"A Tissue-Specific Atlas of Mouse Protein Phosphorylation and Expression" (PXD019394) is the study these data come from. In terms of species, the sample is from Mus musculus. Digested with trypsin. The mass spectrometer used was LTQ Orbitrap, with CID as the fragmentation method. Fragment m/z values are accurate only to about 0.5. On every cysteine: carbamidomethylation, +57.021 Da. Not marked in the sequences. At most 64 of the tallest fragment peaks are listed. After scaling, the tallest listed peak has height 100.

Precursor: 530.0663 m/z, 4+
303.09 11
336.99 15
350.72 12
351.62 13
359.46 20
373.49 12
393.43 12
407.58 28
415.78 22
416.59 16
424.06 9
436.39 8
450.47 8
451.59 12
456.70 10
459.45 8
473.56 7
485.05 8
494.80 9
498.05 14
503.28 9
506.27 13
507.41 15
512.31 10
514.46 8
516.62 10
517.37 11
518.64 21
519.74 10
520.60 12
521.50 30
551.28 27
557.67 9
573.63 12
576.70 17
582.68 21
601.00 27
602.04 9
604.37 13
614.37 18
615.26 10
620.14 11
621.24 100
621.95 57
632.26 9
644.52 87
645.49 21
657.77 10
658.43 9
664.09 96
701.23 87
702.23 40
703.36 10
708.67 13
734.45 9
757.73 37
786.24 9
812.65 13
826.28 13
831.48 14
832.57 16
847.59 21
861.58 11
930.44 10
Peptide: KKPIHLISSSDRPGLDLLK [0.99]
PTMs: none
Calculated mass: 2116.2368 Da
Precursor error: -0.3 ppm
Explained intensity: 39%
Cleavages seen: 8 of 18
Protein match: Intermembrane lipid transfer protein VPS13C (Vps13c, Q8BX70)
Residues: 973-991
Measured neutral mass: 2116.236 Da
Order taken from the database: P3-I4, S9-P13, G14-K19
Ion assignments: 658.43: y6, 601.00: y11^2, 644.52: y12^2, 701.23: y13^2, 757.73: y14^2, 826.28: y15^2, 621.24: y17^3, 664.09: y18^3, 604.37: b5, 359.46: b6^2, 459.45: b8^2